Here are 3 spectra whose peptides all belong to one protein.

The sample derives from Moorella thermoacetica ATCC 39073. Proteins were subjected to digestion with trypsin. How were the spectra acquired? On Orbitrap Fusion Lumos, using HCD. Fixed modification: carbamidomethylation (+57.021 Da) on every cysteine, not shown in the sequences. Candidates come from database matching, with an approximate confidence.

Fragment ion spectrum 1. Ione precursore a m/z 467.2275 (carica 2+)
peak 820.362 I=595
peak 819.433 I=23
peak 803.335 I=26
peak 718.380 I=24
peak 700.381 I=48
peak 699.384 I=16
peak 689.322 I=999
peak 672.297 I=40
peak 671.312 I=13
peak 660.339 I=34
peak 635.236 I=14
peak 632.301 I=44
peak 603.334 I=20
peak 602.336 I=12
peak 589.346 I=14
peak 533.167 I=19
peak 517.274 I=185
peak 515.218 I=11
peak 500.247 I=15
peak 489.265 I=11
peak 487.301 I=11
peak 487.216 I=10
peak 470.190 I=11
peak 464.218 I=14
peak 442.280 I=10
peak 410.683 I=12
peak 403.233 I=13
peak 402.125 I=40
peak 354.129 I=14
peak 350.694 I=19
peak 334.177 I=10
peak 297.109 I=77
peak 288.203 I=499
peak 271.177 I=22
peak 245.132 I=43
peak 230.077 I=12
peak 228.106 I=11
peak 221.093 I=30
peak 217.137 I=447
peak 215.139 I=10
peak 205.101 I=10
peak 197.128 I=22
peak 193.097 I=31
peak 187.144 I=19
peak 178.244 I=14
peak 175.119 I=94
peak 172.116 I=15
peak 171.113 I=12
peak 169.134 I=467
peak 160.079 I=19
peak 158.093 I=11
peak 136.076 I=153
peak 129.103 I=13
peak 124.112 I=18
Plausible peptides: {"IMGDNDIR": "99%"}
Matched peaks:
* 175.119 = y1+
* 288.203 = y2+
* 403.233 = y3+
* 517.274 = y4+
* 632.301 = y5+
* 689.322 = y6+
* 820.362 = y7+
* 410.683 = y7++
* 245.132 = b2+
* 158.093 = y1-NH3+
* 271.177 = y2-NH3+
* 500.247 = y4-NH3+
* 671.312 = y6-H2O+
* 672.297 = y6-NH3+
* 803.335 = y7-NH3+
* 217.137 = a2+
* 230.077 = int. DN
* 402.125 = int. GDND

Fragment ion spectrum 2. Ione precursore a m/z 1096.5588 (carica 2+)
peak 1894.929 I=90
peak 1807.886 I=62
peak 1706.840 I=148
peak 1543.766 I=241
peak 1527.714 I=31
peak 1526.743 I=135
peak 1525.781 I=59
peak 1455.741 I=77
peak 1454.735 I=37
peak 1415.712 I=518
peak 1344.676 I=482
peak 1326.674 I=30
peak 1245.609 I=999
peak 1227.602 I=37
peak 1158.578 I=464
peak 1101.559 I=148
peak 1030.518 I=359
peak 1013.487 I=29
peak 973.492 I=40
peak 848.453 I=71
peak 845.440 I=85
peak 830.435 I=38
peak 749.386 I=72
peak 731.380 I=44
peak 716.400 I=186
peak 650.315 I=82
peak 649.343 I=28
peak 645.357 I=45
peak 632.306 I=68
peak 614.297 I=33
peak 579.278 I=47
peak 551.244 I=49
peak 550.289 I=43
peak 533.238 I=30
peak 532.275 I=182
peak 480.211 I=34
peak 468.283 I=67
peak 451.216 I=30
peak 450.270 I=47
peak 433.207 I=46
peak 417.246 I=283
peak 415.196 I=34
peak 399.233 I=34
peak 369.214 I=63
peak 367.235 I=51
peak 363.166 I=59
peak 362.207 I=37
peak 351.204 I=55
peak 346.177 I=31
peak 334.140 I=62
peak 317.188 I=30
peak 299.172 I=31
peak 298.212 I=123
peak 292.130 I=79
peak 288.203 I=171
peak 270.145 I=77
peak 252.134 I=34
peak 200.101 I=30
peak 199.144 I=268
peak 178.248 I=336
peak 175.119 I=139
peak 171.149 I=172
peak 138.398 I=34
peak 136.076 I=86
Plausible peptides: {"VVVSTYQAVSGAGQEAIDELR": "90%"}
Matched peaks:
* 175.119 = y1+
* 288.203 = y2+
* 417.246 = y3+
* 532.275 = y4+
* 645.357 = y5+
* 716.400 = y6+
* 845.440 = y7+
* 973.492 = y8+
* 1030.518 = y9+
* 1101.559 = y10+
* 1158.578 = y11+
* 1245.609 = y12+
* 1344.676 = y13+
* 1415.712 = y14+
* 1543.766 = y15+
* 1706.840 = y16+
* 1807.886 = y17+
* 1894.929 = y18+
* 199.144 = b2+
* 298.212 = b3+
* 848.453 = b8+
* 399.233 = y3-H2O+
* 1013.487 = y9-NH3+
* 1227.602 = y12-H2O+
* 614.297 = y12-H2O++
* 1326.674 = y13-H2O+
* 1526.743 = y15-NH3+
* 367.235 = b4-H2O+
* 468.283 = b5-H2O+
* 830.435 = b8-H2O+
* 171.149 = a2+
* 200.101 = int. QA
* 292.130 = int. YQ
* 299.172 = int. QAV
* 363.166 = int. YQA
* 480.211 = int. STYQ
* 136.076 = immonium Y

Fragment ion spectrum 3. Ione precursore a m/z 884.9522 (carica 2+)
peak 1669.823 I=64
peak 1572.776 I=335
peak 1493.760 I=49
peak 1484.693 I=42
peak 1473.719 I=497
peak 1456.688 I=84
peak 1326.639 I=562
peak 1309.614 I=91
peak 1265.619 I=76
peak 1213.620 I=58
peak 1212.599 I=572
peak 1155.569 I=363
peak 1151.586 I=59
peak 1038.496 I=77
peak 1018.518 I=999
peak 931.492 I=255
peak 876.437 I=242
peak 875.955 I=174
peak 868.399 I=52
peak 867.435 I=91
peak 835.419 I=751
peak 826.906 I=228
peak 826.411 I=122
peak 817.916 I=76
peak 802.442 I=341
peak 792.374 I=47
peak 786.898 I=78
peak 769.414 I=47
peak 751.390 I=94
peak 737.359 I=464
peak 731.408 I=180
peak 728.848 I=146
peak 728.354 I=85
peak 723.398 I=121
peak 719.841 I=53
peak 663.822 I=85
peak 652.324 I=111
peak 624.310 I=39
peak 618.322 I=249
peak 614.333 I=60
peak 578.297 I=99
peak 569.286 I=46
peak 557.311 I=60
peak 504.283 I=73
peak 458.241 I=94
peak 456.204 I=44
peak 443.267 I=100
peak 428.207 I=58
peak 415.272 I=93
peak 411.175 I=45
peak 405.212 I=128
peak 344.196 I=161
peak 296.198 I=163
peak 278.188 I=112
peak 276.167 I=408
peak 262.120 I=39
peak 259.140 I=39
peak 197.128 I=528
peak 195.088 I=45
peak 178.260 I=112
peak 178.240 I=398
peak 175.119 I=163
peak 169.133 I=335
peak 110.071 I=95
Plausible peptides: {"VPVFNGHSEAINVETR": "99%"}
Matched peaks:
* 175.119 = y1+
* 276.167 = y2+
* 405.212 = y3+
* 504.283 = y4+
* 618.322 = y5+
* 731.408 = y6+
* 802.442 = y7+
* 931.492 = y8+
* 1018.518 = y9+
* 1155.569 = y10+
* 578.297 = y10++
* 1212.599 = y11+
* 1326.639 = y12+
* 663.822 = y12++
* 1473.719 = y13+
* 737.359 = y13++
* 1572.776 = y14+
* 786.898 = y14++
* 1669.823 = y15+
* 835.419 = y15++
* 197.128 = b2+
* 296.198 = b3+
* 443.267 = b4+
* 557.311 = b5+
* 614.333 = b6+
* 751.390 = b7+
* 1038.496 = b10+
* 1151.586 = b11+
* 1265.619 = b12+
* 1493.760 = b14+
* 259.140 = y2-NH3+
* 569.286 = y10-H2O++
* 1309.614 = y12-NH3+
* 1456.688 = y13-NH3+
* 728.354 = y13-H2O++
* 728.848 = y13-NH3++
* 826.411 = y15-H2O++
* 826.906 = y15-NH3++
* 278.188 = b3-H2O+
* 624.310 = b12-H2O++
* 169.133 = a2+
* 415.272 = a4+
* 723.398 = a7+
* 875.955 = precursor-H2O++
* 876.437 = precursor-NH3++
* 195.088 = int. GH
* 262.120 = int. FN
* 344.196 = int. PVF
* 458.241 = int. PVFN
* 652.324 = int. PVFNGH
* 110.071 = immonium H

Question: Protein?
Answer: Aspartate-semialdehyde dehydrogenase (asd, Q2RJK9).

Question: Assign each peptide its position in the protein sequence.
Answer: VVVSTYQAVSGAGQEAIDELR (148-168), IMGDNDIR (219-226), VPVFNGHSEAINVETR (234-249).

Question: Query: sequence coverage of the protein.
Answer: Coverage by residue: 45 of 335 (13%).